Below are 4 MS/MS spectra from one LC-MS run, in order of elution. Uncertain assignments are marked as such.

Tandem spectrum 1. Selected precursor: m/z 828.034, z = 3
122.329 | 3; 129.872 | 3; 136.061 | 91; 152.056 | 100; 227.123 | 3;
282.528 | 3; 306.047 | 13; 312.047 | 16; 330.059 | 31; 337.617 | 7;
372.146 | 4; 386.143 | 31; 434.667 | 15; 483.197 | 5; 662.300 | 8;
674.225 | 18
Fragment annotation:
mz,ion
662.300,y12 2+
674.225,b6
Interpretation: M[+15.9949]GPDC[+57.0215]PPPPPPPPPNNNNNNNSK
Reliability: possible
Next best: none
Neutral mass: 2481.080 Da

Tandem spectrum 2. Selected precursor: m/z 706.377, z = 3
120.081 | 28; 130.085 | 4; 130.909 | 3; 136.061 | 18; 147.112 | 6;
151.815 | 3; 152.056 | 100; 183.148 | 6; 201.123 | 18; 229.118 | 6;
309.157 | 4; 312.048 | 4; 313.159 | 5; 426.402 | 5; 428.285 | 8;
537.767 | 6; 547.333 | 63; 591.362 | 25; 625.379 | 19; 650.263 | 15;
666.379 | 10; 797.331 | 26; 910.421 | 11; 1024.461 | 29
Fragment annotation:
mz,ion
147.112,y1 +K
428.285,y4 +PAL
547.333,y11 2+
650.263,b6
797.331,b7 +F
910.421,b8 +I
1024.461,b9 +N
130.085,y1-NH3
313.159,b3-H3PO4
201.123,int. TV
309.157,int. NPP
120.081,Imm-F
Interpretation: RSS[+79.9663]PAAFINPPIGTVTPALK
Reliability: likely
Next best: RS[+79.9663]SPAAFINPPIGTVTPALK (unlikely)
Taxon: Homo sapiens
Neutral mass: 2116.109 Da

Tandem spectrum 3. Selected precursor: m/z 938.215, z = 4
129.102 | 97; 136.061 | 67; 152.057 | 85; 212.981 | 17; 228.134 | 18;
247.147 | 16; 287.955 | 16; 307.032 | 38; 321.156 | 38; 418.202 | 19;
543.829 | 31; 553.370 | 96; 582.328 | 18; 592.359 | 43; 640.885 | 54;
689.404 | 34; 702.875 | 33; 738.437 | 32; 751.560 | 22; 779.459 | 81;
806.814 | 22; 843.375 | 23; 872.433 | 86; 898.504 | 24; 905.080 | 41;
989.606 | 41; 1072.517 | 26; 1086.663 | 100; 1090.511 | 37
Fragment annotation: none made
Interpretation: none found
Neutral mass: 3748.831 Da

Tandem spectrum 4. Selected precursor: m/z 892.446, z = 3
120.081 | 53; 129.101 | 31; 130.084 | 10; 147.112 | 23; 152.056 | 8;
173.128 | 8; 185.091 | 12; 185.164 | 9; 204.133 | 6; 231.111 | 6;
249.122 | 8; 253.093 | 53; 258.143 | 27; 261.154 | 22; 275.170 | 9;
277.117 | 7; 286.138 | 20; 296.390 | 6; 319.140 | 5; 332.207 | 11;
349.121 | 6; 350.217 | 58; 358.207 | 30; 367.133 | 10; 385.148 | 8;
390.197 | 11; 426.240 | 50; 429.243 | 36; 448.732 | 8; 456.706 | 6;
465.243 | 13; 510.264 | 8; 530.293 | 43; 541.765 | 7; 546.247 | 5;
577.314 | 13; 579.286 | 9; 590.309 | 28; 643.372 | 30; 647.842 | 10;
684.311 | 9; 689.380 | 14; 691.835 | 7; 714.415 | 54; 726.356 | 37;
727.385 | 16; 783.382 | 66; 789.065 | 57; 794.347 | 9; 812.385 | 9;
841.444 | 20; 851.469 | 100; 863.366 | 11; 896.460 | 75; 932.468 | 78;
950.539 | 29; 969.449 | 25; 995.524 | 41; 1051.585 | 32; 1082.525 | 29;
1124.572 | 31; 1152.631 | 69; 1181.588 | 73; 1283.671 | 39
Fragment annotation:
mz,ion
147.112,y1 +K
275.170,y2 +Q
812.385,y7
350.217,b3 +VIH
465.243,b4 +D
579.286,b5 +N
726.356,b6 +F
783.382,b7 +G
896.460,b8 +I
448.732,b8 2+
995.524,b9 +V
1124.572,b10 +E
1181.588,b11 +G
647.842,b12 2+ +L
932.468,b17 2+
129.101,y1-H2O
130.084,y1-NH3
258.143,y2-NH3
358.207,y3-H3PO4
429.243,y4-H3PO4
530.293,y5-H3PO4
643.372,y6-H3PO4
714.415,y7-H3PO4
851.469,y8-H3PO4
426.240,y8-H3PO4 2+
950.539,y9-H3PO4
1051.585,y10-H3PO4
1152.631,y11-H3PO4
1283.671,y12-H3PO4
727.385,y14-H3PO4 2+
841.444,y16-H3PO4 2+
332.207,b3-H2O
185.164,a2
253.093,int. HD
286.138,int. VEG
319.140,int. NFG
367.133,int. HDN
120.081,Imm-F
Interpretation: VIHDNFGIVEGLMTTVHAITAT[+79.9663]QK
Reliability: probable
Next best: none
Share of listed intensity explained: 80%
Bonds covered: 13 of 23
Taxon: Homo sapiens
Neutral mass: 2674.316 Da

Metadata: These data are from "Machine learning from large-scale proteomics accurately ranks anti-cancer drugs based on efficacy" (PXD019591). organism=Homo sapiens. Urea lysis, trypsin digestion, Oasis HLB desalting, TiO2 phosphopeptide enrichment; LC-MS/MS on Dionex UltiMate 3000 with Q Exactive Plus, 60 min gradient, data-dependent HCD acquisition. Experimental condition: material: cancer cell line. The proteins had been digested by trypsin. Acquired on Q Exactive Plus.